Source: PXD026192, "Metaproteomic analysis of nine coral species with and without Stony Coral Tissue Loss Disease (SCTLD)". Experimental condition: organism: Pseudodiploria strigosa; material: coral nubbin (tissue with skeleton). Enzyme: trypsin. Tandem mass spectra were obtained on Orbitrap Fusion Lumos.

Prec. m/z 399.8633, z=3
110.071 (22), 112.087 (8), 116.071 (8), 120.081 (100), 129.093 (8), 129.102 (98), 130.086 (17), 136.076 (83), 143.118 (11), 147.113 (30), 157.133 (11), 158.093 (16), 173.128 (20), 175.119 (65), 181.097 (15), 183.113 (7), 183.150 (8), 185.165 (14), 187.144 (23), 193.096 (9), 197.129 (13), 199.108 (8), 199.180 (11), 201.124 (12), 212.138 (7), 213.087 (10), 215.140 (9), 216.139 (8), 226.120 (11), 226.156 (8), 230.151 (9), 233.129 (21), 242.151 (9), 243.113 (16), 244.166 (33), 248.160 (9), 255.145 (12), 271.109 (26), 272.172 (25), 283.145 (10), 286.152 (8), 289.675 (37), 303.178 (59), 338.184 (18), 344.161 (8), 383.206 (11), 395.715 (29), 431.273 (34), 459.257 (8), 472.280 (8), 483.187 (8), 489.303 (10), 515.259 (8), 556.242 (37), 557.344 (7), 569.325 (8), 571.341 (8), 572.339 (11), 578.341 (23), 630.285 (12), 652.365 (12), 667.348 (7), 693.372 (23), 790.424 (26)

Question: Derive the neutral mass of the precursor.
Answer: First m/z − 1.00728, then × 3: 1196.568 Da.

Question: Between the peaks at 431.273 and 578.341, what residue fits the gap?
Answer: The match is phenylalanine (F): gap 147.068, residue mass 147.068.

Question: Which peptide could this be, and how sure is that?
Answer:
- M[Oxidation]PYPDFKQR [0.99]

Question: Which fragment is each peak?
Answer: 120.081 is immonium F, 136.076 is immonium Y, 175.119 is y1, 303.178 is y2, 556.242 is b5-CH4SO, 289.675 is y4 2+, 431.273 is y3, 395.715 is y6 2+, 790.424 is y6, 693.372 is y5, 578.341 is y4, 338.184 is y5-H2O 2+, 158.093 is y1-NH3, 181.097 is b2-CH4SO, 213.087 is int. PD, 344.161 is b3-CH4SO, 286.152 is y2-NH3, 216.139 is y3 2+, 112.087 is immonium R-NH3

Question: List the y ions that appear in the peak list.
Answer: y1, y2, y3, y4, y5 and y6.

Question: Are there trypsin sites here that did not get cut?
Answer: 1, located after K7.

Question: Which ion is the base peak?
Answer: m/z 120.081 is identified as immonium F, representing the immonium ion of phenylalanine.